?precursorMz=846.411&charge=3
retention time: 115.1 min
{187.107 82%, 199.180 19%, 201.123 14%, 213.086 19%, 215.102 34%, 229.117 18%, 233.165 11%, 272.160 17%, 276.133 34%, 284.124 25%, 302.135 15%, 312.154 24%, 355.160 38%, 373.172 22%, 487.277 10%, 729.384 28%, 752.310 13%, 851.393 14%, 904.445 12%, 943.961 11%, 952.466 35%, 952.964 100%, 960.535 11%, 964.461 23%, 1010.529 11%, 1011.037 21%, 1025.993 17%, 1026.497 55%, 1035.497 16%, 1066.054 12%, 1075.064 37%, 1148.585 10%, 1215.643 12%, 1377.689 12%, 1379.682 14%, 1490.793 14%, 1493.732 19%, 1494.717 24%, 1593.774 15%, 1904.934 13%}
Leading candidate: DVSALFPDVVN[Deamidated]C[Carbamidomethyl]MQTDNLELKK (moderate, 80%)
Observed mass: 2536.211 Da
What each peak is: 952.964 y16++ | 187.107 a2 | 1026.497 y17++ | 355.160 b4-H2O | 215.102 b2 | 284.124 b3-H2O | 1494.717 y12 | 373.172 b4 | 213.086 internal PD | 272.160 internal SAL | 302.135 b3 | 1593.774 y13 | 1379.682 y11 | 1904.934 y16 | 904.445 y15++ | 943.961 y16-H2O++ | 960.535 y8

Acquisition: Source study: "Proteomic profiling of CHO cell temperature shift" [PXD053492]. The sample material stems from Cricetulus griseus. Recorded for this sample: strain: CHO-K1 (monoclonal antibody producing); material: cells; medium: SFM-II; treatment: temperature shift to 31 °C. The sample was digested using trypsin. The mass spectrometer used was Orbitrap Eclipse, with HCD as the fragmentation method.